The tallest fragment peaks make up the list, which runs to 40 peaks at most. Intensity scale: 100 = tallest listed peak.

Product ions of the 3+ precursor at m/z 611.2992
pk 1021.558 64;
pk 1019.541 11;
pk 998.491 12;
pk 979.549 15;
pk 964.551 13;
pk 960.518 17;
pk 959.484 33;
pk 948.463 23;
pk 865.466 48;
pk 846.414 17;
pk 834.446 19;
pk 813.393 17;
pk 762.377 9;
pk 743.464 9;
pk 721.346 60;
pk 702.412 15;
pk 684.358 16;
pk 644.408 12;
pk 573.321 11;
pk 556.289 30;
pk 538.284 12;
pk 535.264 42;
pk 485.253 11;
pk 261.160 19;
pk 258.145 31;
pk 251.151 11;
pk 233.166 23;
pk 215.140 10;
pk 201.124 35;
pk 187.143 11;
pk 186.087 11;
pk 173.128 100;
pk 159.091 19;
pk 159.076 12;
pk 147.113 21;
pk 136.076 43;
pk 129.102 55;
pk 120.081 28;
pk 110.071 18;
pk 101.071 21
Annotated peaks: {"535.264": "y4", "721.346": "y5", "948.463": "y7", "251.151": "b2", "485.253": "b4", "556.289": "b5", "684.358": "b6", "813.393": "b7", "538.284": "b5-H2O", "101.071": "imm(Q)", "110.071": "imm(H)", "120.081": "imm(F)", "159.091": "imm(W)"}
Best match: HLFSAQQ[+0.9840]ANLWC[+57.0215]LSR, probability 85% or HLFSAQ[+0.9840]QANLWC[+57.0215]LSR, probability 10%
Molecular formula: C81H122N24O23S | Monoisotopic mass: 1830.8835 Da | Precursor mass error: -4.2 ppm | Share of listed intensity explained: 31% | Bond coverage: 8 of 14 | Precursor neutral mass: 1830.876 Da

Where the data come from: The biological material was derived from Homo sapiens. The proteins underwent trypsin digestion. MS2 fragmentation method: HCD.